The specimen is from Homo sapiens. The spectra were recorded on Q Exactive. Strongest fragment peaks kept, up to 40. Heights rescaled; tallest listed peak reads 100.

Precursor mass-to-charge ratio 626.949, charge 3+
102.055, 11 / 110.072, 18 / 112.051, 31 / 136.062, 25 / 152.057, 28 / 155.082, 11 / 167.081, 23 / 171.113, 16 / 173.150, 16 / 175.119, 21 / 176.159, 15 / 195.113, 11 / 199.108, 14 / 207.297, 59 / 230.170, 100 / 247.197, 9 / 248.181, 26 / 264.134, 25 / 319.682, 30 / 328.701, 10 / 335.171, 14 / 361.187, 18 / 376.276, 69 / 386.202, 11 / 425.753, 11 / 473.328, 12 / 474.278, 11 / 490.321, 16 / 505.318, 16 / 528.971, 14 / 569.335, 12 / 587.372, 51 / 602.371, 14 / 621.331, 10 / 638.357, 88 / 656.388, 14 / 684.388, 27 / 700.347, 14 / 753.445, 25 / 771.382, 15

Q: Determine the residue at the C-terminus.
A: Lysine (K)

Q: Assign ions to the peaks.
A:
* 230.170 = cleaved tag
* 328.701 = y(4)-98(2+)
* 376.276 = y(1)
* 425.753 = y(6)-98(2+)
* 474.278 = y(7)-98(2+)
* 490.321 = y(2)
* 569.335 = b(3)-98
* 587.372 = y(3)
* 656.388 = y(4)-98
* 753.445 = y(5)-98

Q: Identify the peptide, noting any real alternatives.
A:
* (tmt)-RNS(ph)S(ph)PPPS(ph)PNK(tmt) - 99%

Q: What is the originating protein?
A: Plasma membrane calcium-transporting ATPase 1 (ATP2B1, P20020), residues 1175 to 1185.

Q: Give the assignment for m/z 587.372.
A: The peak at m/z 587.372 is y(3): the last 3 residues (PNK), charge 1+.

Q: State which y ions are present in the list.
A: y1, y2 and y3.